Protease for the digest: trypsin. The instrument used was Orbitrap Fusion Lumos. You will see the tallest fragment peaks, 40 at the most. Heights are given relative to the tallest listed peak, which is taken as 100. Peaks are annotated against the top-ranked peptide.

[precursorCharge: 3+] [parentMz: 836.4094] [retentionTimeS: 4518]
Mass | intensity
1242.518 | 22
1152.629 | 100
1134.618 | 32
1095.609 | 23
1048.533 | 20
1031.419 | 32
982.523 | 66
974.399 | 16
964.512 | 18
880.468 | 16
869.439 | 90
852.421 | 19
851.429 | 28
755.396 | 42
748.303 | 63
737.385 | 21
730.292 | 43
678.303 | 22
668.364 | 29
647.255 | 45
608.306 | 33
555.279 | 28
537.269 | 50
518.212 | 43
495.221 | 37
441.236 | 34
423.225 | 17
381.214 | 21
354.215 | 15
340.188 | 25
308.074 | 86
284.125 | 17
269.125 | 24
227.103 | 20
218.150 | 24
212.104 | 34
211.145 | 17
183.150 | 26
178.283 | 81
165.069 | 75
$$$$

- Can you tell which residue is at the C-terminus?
  K, that is, lysine.

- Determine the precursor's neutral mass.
  The m/z less the proton mass (1.00728), all multiplied by 3, is 2506.206 Da.

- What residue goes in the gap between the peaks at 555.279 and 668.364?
  For a gap of 113.085, the match is leucine or isoleucine (L/I), with residue mass 113.084.

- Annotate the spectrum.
  y2 +AK 218.15
y3 +Y 381.21
y5 +SS 555.28
y6 +L 668.36
y7 +S 755.40
y8 +N 869.44
y9 +I 982.52
y10 +L 1095.61
y11 +G 1152.63
y17^2+ 880.47
b2 +M[Oxidation]C[Carbamidomethyl] 308.07
b4 +PI 518.21
b5 +E 647.26
b6 +T 748.30
b8 +PE 974.40
b9 +G 1031.42
b11 +PN 1242.52
y5-18 537.27
y7-18 737.39
y8-18 851.43
y9-18 964.51
y11-18 1134.62
b6-18 730.29
int(PI-28) 183.15
int(PI) 211.15
int(PN) 212.10
int(PE) 227.10
int(GPN) 269.13
int(PEG) 284.13
int(PIE) 340.19
int(PIET) 441.24
int(PEGPN) 495.22
int(PEGPNI) 608.31

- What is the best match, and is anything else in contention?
  M[Oxidation]C[Carbamidomethyl]PIETPEGPNIGLINSLSSYAK
How sure: 0.99
Also possible: nothing close

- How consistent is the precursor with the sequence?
  The calculated m/z equals 836.4101; accordingly, the error equals -0.8 ppm.

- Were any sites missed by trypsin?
  There are none.

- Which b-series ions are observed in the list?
  b2, b4, b5, b6, b8, b9 and b11.

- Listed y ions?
  y2, y3, y5, y6, y7, y8, y9, y10, y11 and y17.